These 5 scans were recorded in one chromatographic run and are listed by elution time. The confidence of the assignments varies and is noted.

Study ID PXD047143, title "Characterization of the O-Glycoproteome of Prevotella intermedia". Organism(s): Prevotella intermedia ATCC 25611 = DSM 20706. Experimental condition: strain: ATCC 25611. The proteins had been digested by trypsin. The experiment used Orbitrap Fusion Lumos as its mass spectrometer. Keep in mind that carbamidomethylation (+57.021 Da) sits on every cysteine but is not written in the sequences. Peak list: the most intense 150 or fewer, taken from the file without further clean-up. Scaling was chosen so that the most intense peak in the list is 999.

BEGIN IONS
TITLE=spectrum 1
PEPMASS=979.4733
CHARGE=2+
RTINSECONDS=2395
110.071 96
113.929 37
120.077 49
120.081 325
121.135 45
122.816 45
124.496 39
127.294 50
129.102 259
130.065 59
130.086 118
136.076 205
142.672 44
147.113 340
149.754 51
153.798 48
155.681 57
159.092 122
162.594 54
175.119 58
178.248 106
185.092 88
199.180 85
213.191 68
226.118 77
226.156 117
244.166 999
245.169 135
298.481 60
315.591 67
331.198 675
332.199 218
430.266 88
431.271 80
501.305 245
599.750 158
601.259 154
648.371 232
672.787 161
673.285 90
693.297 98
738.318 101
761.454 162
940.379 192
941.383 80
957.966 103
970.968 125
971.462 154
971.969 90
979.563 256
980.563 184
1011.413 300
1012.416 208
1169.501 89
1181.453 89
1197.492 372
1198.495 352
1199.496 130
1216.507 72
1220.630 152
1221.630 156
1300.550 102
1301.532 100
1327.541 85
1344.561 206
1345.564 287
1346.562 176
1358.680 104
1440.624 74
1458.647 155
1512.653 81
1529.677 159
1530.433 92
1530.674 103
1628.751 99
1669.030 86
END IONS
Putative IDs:
1. [Delta:H(2)C(2)]-TGTSNNHSDAWFIAVSPK (0.70)
Neutral mass: 1956.932 Da
Peak labels: 110.07 [immonium H], 120.08 [immonium F], 129.10 [y1-H2O], 130.09 [y1-NH3], 147.11 [y1], 159.09 [immonium W], 185.09 [b2], 226.16 [y2-H2O], 244.17 [y2], 245.17 [y2 isotope], 331.20 [y3], 332.20 [int(FIA)], 430.27 [y4], 501.31 [y5], 601.26 [b6], 672.79 [b12 2+], 673.29 [b12 2+ isotope], 738.32 [b7], 761.45 [y7], 940.38 [b9], 941.38 [b9 isotope], 970.97 [precursor-NH3 2+], 971.46 [precursor-NH3 2+ isotope], 971.97 [precursor-NH3 2+ 2nd isotope], 1011.41 [b10], 1012.42 [b10 isotope], 1169.50 [a11], 1197.49 [b11], 1198.50 [b11 isotope], 1199.50 [b11 2nd isotope], 1220.63 [y11], 1221.63 [y11 isotope], 1327.54 [b12-NH3], 1344.56 [b12], 1345.56 [b12 isotope], 1346.56 [b12 2nd isotope], 1440.62 [b13-NH3]

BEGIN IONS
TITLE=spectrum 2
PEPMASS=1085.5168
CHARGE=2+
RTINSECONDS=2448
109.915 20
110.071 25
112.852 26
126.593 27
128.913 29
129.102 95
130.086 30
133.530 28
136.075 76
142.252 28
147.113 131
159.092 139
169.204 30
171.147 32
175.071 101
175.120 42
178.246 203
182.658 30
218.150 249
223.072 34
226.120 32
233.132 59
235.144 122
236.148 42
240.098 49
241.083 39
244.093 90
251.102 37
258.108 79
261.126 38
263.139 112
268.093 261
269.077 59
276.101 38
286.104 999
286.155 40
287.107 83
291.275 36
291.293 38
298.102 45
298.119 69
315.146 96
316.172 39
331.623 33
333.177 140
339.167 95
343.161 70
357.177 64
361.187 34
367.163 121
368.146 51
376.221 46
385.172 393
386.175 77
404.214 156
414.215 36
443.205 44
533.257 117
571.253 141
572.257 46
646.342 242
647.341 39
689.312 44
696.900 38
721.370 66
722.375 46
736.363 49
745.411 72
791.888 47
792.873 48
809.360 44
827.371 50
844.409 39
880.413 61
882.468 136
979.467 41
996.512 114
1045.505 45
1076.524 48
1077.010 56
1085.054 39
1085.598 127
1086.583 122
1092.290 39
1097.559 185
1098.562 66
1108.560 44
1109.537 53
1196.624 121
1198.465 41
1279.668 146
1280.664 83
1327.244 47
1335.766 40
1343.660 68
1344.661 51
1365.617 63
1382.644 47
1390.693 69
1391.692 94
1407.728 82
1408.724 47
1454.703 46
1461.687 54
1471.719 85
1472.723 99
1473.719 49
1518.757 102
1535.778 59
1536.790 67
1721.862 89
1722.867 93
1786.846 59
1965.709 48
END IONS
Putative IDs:
1. [Acetyl]-DQVWQQM[Oxidation]VTNHVLEADAK (0.85)
Modified residues: acetylation on the N-terminus and oxidation on M7
Elemental formula: C93H144N26O32S
Neutral mass: 2169.019 Da
Peak labels: 110.07 [immonium H], 129.10 [y1-H2O], 130.09 [y1-NH3], 147.11 [y1], 159.09 [immonium W], 218.15 [y2], 258.11 [a2], 268.09 [b2-H2O], 269.08 [b2-NH3], 276.10 [int(QM[Oxidation])], 286.10 [b2], 286.16 [int(VW)], 287.11 [b2 isotope], 315.15 [int(WQ)], 333.18 [y3], 357.18 [a3], 367.16 [b3-H2O], 368.15 [b3-NH3], 385.17 [b3], 386.18 [b3 isotope], 404.21 [y4], 414.22 [int(QVW)], 443.21 [int(WQQ)], 533.26 [y5], 571.25 [b4], 572.26 [b4 isotope], 646.34 [y6], 647.34 [y6 isotope], 736.36 [y13 2+], 745.41 [y7], 791.89 [y14-NH3 2+], 809.36 [b6-H2O], 827.37 [b6], 882.47 [y8], 996.51 [y9], 1077.01 [precursor-NH3 2+], 1097.56 [y10], 1098.56 [y10 isotope], 1196.62 [y11], 1279.67 [y12-CH4SO], 1280.66 [y12-CH4SO isotope], 1343.66 [y12], 1344.66 [y12 isotope], 1407.73 [y13-CH4SO], 1408.72 [y13-CH4SO isotope], 1454.70 [y13-NH3], 1471.72 [y13], 1472.72 [y13 isotope], 1473.72 [y13 2nd isotope], 1535.78 [y14-CH4SO], 1536.79 [y14-CH4SO isotope], 1721.86 [y15-CH4SO], 1722.87 [y15-CH4SO isotope]

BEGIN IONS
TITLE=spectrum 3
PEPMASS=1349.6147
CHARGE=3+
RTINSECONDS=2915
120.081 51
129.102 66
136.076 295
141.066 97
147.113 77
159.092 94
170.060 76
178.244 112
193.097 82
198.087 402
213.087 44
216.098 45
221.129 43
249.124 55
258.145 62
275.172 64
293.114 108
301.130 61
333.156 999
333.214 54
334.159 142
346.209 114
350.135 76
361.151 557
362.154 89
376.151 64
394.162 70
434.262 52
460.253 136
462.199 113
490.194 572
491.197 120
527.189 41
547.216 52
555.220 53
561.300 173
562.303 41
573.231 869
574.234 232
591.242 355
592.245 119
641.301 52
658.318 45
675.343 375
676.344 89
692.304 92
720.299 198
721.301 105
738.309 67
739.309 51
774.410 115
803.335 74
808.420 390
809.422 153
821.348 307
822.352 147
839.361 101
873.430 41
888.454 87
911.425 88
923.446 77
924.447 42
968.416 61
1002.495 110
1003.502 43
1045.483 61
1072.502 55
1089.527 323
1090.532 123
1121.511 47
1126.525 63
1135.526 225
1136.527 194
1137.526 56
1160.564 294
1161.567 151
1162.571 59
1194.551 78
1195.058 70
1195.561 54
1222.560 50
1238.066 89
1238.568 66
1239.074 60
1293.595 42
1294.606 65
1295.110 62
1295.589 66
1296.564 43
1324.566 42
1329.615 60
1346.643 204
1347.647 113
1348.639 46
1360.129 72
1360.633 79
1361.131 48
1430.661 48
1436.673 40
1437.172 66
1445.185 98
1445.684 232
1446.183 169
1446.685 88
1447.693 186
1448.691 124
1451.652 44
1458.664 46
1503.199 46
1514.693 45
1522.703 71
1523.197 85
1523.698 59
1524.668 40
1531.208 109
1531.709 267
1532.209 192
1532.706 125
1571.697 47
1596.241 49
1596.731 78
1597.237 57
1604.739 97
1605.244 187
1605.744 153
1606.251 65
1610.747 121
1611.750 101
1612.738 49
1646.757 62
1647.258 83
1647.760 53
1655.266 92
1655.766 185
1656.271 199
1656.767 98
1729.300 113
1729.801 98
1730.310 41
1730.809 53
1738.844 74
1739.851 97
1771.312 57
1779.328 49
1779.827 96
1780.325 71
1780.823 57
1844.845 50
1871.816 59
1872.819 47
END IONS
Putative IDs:
1. [Delta:H(2)C(2)]-GGGYETFTFGDGLMLSHYAYDKYTWASNNVNTNAQK (0.90)
Modified residues: an acetaldehyde adduct on the N-terminus
Neutral mass: 4045.822 Da
Peak labels: 120.08 [immonium F], 129.10 [y1-H2O], 136.08 [immonium Y], 141.07 [b2], 147.11 [y1], 159.09 [immonium W], 198.09 [b3], 216.10 [int(NT)], 221.13 [int(TF-CO)], 249.12 [int(TF)], 258.15 [y2-NH3], 275.17 [y2], 293.11 [int(YE)], 301.13 [int(HY)], 333.16 [a4], 334.16 [a4 isotope], 346.21 [y3], 350.14 [int(GYE)], 361.15 [b4], 362.15 [b4 isotope], 376.15 [int(YET-H2O)], 394.16 [int(YET)], 460.25 [y4], 462.20 [a5], 490.19 [b5], 491.20 [b5 isotope], 561.30 [y5], 562.30 [y5 isotope], 573.23 [b6-H2O], 574.23 [b6-H2O isotope], 591.24 [b6], 592.25 [b6 isotope], 658.32 [y6-NH3], 675.34 [y6], 676.34 [y6 isotope], 720.30 [b7-H2O], 721.30 [b7-H2O isotope], 738.31 [b7], 739.31 [b7 isotope], 774.41 [y7], 821.35 [b8-H2O], 822.35 [b8-H2O isotope], 839.36 [b8], 888.45 [y8], 968.42 [b9-H2O], 1002.50 [y9], 1003.50 [y9 isotope], 1072.50 [y10-NH3], 1089.53 [y10], 1090.53 [y10 isotope], 1160.56 [y11], 1161.57 [y11 isotope], 1162.57 [y11 2nd isotope], 1194.55 [y20 2+], 1195.06 [y20 2+ isotope], 1195.56 [y20 2+ 2nd isotope], 1238.07 [y21 2+], 1238.57 [y21 2+ isotope], 1239.07 [y21 2+ 2nd isotope], 1294.61 [y22 2+], 1295.11 [y22 2+ isotope], 1329.62 [y12-NH3], 1346.64 [y12], 1347.65 [y12 isotope], 1348.64 [y12 2nd isotope], 1360.13 [y23 2+], 1360.63 [y23 2+ isotope], 1361.13 [y23 2+ 2nd isotope], 1430.66 [y13-NH3], 1436.67 [y25-NH3 2+], 1437.17 [y25-NH3 2+ isotope], 1445.19 [y25 2+], 1445.68 [y25 2+ isotope], 1446.18 [y25 2+ 2nd isotope], 1446.69 [y25 2+ 3rd isotope], 1447.69 [y13], 1448.69 [y13 isotope], 1522.70 [y27-NH3 2+], 1523.20 [y27-NH3 2+ isotope], 1523.70 [y27-NH3 2+ 2nd isotope], 1531.21 [y27 2+], 1531.71 [y27 2+ isotope], 1532.21 [y27 2+ 2nd isotope], 1532.71 [y27 2+ 3rd isotope], 1596.24 [y28-NH3 2+], 1596.73 [y28-NH3 2+ isotope], 1597.24 [y28-NH3 2+ 2nd isotope], 1604.74 [y28 2+], 1605.24 [y28 2+ isotope], 1605.74 [y28 2+ 2nd isotope], 1606.25 [y28 2+ 3rd isotope], 1610.75 [y14], 1611.75 [y14 isotope], 1646.76 [y29-NH3 2+], 1647.26 [y29-NH3 2+ isotope], 1647.76 [y29-NH3 2+ 2nd isotope], 1655.27 [y29 2+], 1655.77 [y29 2+ isotope], 1656.27 [y29 2+ 2nd isotope], 1656.77 [y29 2+ 3rd isotope], 1738.84 [y15], 1739.85 [y15 isotope], 1779.33 [y31 2+], 1779.83 [y31 2+ isotope], 1780.33 [y31 2+ 2nd isotope], 1780.82 [y31 2+ 3rd isotope]

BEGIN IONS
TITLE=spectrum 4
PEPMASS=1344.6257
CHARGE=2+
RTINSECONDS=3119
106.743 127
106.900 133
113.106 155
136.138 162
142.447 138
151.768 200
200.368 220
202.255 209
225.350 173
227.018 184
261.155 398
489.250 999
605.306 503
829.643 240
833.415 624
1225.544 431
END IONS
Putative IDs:
1. RGYLDLDNYDYGTLFGTSFPMNK at M+1 (0.60)
Neutral mass: 2687.237 Da (M+1 peak)
Peak labels: 261.16 [y2], 489.25 [y4], 605.31 [b5], 833.42 [b7], 1225.54 [b10]

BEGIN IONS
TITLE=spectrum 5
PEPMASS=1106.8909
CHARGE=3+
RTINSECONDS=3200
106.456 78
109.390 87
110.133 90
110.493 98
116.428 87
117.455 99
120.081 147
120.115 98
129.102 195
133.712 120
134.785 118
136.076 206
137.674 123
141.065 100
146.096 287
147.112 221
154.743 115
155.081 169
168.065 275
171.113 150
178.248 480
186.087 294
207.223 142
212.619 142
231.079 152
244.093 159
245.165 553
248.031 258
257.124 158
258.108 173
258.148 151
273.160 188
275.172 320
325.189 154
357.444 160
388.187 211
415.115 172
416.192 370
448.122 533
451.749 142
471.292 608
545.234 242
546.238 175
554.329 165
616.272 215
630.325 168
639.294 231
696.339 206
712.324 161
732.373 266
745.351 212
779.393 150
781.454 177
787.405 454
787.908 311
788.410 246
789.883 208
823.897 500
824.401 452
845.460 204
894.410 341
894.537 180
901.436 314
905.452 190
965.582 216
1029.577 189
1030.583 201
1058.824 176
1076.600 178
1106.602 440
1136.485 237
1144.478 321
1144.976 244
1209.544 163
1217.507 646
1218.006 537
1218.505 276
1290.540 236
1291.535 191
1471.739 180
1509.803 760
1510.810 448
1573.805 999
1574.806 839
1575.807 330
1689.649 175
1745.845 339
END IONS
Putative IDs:
1. VFDK[Formyl]NDGITMQIGQAVPGFNEALLNM[Oxidation]PVGAK (0.25)
2. [Formyl]-VFDKNDGITMQIGQAVPGFNEALLNM[Oxidation]PVGAK (0.10)
Neutral mass: 3317.651 Da
Peak labels (best match): 120.08 [immonium F], 129.10 [y1-H2O], 147.11 [y1], 257.12 [int(GQA)], 258.15 [y3-NH3], 275.17 [y3], 325.19 [int(AVPG)], 416.19 [int(PGFN)], 471.29 [y5], 545.23 [int(PGFNE)], 546.24 [int(PGFNE) isotope], 554.33 [y6-CH4SO], 616.27 [int(PGFNEA)], 639.29 [b11 2+], 732.37 [y7], 781.45 [y8-CH4SO], 787.41 [y15 2+], 787.91 [y15 2+ isotope], 788.41 [y15 2+ 2nd isotope], 823.90 [b15 2+], 824.40 [b15 2+ isotope], 845.46 [y8], 894.54 [y9-CH4SO], 965.58 [y10-CH4SO], 1029.58 [y10], 1030.58 [y10 isotope], 1509.80 [y15-CH4SO], 1510.81 [y15-CH4SO isotope], 1573.81 [y15], 1574.81 [y15 isotope], 1575.81 [y15 2nd isotope], 1745.85 [b16]